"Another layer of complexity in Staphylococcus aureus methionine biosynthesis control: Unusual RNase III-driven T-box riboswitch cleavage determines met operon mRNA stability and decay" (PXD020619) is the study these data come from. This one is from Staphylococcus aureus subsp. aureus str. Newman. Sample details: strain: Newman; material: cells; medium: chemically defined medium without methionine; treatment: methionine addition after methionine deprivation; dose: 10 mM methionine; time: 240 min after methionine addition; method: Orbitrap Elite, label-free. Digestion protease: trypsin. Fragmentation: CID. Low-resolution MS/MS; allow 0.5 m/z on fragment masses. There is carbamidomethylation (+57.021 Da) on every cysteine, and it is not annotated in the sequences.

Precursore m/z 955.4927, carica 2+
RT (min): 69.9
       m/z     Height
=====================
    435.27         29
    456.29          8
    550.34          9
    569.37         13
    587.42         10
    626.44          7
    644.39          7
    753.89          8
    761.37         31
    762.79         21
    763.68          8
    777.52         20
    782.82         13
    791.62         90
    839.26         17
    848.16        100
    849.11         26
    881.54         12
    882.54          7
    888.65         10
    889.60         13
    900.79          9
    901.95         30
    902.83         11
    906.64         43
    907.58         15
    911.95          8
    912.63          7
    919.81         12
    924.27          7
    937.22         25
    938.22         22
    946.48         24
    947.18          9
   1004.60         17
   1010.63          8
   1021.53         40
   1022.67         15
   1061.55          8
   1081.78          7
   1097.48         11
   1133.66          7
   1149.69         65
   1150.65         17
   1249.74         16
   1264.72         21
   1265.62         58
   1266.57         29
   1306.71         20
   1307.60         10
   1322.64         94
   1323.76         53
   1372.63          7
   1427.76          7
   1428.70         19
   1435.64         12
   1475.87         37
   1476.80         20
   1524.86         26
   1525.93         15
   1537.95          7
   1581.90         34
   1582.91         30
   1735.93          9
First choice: SKIGPYDKDENIDFLR - 90%
Mods: none | Monoisotopic mass: 1908.9581 Da | Share of listed intensity explained: 54% | Bonds covered: 13 of 15 | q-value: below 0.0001 | Protein's organism: Staphylococcus aureus
Peak labels:
848.16 y14^2
791.62 y13^2
1149.69 y9
906.64 y7
1021.53 y8
1475.87 b13
1581.90 y13
761.37 b7
1582.91 y13 M+1
435.27 y3
1524.86 y12
946.48 parent-H2O^2
1264.72 y10
777.52 y6
1476.80 b13 M+1
1004.60 b9
1150.65 y9 M+1
1525.93 y12 M+1
907.58 y7 M+1
1022.67 y8 M+1
889.60 b8
888.65 y7-H2O
1735.93 b15
550.34 y4
911.95 y15^2
753.89 y12-H2O^2
1133.66 b10
1427.76 y11